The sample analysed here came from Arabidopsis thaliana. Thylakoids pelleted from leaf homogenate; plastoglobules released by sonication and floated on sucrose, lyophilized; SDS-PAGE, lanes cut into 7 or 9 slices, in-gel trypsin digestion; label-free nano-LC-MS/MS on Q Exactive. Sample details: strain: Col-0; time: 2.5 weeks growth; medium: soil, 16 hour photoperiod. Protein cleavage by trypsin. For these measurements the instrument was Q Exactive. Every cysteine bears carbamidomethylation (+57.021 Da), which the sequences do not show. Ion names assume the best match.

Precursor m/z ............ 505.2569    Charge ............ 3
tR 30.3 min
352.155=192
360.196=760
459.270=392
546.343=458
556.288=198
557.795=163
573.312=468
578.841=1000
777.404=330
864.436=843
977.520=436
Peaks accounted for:
360.196: y3
459.270: y4
573.312: y5
777.404: y7
864.436: y8
977.520: y9
557.795: y10^2+
556.288: y5-NH3
First choice: NAVDHLSGFNVANR
Chance of being right: 0.99
Chemical formula: C64H100N22O21 | Calculated monoisotopic mass: 1512.7433 Da | Mass error: +3.6 ppm | Bond coverage: 7 of 13 | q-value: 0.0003 | Protein: Splicing factor 3B subunit 6-like protein (At5g12190, Q9FMP4) | Residues: 72-85 | Species: Arabidopsis thaliana | Observed mass: 1512.749 Da